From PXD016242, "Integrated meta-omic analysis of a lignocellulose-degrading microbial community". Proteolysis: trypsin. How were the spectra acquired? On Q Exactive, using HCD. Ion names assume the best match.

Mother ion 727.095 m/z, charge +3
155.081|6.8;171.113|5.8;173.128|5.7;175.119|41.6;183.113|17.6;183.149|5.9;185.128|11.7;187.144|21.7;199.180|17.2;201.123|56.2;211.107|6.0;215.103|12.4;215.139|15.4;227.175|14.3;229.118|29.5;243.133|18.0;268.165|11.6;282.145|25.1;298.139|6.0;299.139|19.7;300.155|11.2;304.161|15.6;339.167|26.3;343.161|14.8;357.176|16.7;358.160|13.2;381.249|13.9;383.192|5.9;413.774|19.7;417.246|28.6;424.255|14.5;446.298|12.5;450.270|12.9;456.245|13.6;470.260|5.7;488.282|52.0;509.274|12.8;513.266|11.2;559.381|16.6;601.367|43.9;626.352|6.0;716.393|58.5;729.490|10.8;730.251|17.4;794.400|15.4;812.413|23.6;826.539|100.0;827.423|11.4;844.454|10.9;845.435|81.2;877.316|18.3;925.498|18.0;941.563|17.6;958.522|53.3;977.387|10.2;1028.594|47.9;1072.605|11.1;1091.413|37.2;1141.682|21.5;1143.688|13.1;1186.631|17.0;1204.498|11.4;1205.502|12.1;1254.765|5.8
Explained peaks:
446.298 → y(4)
559.381 → y(5) +L
729.490 → y(7) +GI
826.539 → y(8) +P
413.774 → y(8)^2
941.563 → y(9) +D
1028.594 → y(10) +S
1141.682 → y(11) +L
1254.765 → y(12) +I
229.118 → b(2) +EV
300.155 → b(3) +A
357.176 → b(4) +G
470.260 → b(5) +I
626.352 → b(7) +GV
812.413 → b(9) +DA
925.498 → b(10) +I
215.139 → y(4)-NH3^2
211.107 → b(2)-H2O
282.145 → b(3)-H2O
339.167 → b(4)-H2O
509.274 → b(6)-H2O
794.400 → b(9)-H2O
201.123 → a(2)
268.165 → internal-PGI
343.161 → internal-GVDA
381.249 → internal-PGIL
383.192 → internal-DPGI
Candidate: EVAGIGVDAIILSDPGILSIVK
Certainty: near certain
PTMs: none | Formula: C99H171N23O31 | Share of listed intensity explained: 42% | Bond coverage: 14 of 21 | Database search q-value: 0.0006 | Neutral mass: 2178.263 Da